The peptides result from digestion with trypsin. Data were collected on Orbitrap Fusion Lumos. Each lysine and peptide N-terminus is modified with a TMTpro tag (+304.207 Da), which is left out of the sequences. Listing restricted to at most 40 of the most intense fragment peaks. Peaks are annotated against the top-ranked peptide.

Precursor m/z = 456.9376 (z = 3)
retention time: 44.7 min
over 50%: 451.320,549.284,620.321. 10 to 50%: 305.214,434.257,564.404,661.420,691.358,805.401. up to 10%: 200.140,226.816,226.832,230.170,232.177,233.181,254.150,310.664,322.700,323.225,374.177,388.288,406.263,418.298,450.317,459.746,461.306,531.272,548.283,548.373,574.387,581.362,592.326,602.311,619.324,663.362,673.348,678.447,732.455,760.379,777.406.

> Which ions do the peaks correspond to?
305.214: whole tag, 406.263: a1, 434.257: b1, 451.320: y1, 531.272: b2-H2O, 549.284: b2, 564.404: y2, 592.326: a3, 602.311: b3-H2O, 620.321: b3, 661.420: y3-NH3, 663.362: a4, 673.348: b4-H2O, 678.447: y3, 691.358: b4, 732.455: y4-NH3, 777.406: a5, 805.401: b5

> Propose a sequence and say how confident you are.
* EN(+0.98)AANIK (very high, 99%)

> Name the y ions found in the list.
y1, y2 and y3.